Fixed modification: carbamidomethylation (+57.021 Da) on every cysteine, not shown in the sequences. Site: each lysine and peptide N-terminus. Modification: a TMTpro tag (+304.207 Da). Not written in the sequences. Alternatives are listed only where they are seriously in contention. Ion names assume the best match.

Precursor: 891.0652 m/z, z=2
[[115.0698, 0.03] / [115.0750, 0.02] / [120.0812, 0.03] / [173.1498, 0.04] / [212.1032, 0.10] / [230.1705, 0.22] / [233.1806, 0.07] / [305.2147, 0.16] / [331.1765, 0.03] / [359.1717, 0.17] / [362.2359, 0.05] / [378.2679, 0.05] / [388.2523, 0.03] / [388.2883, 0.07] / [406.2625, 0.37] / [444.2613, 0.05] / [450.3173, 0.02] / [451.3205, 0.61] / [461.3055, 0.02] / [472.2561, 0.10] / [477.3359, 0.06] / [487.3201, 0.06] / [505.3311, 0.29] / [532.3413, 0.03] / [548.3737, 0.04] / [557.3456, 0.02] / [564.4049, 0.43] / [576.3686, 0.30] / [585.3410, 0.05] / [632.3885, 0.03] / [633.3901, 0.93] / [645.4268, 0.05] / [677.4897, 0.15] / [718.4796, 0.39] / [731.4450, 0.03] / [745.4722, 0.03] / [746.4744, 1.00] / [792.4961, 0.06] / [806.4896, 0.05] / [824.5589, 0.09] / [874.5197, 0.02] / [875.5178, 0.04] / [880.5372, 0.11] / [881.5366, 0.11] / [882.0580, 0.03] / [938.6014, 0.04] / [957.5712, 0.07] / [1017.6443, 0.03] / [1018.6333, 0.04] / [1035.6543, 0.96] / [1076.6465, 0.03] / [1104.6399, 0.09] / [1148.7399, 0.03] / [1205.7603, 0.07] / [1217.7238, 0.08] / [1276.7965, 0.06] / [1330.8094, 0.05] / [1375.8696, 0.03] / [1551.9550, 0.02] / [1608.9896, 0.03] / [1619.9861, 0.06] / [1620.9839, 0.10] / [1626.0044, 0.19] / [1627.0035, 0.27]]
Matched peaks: 120.0812 [immonium F], 212.1032 [int(PN)], 305.2147 [whole tag], 359.1717 [int(PNF)], 378.2679 [a1], 406.2625 [b1], 451.3205 [y1], 472.2561 [int(IPNF)], 477.3359 [a2], 487.3201 [b2-H2O], 505.3311 [b2], 548.3737 [a3], 564.4049 [y2], 576.3686 [b3], 585.3410 [int(PNFIL)], 633.3901 [b4], 677.4897 [y3], 718.4796 [a5], 746.4744 [b5], 824.5589 [y4], 882.0580 [p-H2O²⁺], 938.6014 [y5], 957.5712 [b7], 1018.6333 [y6-NH3], 1035.6543 [y6], 1076.6465 [a8], 1104.6399 [b8], 1148.7399 [y7], 1205.7603 [y8], 1217.7238 [b9], 1276.7965 [y9], 1330.8094 [b10], 1375.8696 [y10]
Putative peptide: TVAGIPNFILK, 99%
Mods: only the fixed ones; Calculated monoisotopic mass: 1780.1108 Da; Precursor mass error: +2.8 ppm; Cleavages seen: 10 of 10

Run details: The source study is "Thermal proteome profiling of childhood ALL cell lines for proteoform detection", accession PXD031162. Source species: Homo sapiens. Sample details: material: cells; health: childhood B cell precursor acute lymphoblastic leukemia; extract: soluble protein after heat treatment; fraction: 56. The sample was digested using trypsin. Instrument: Q Exactive HF; fragmentation: HCD.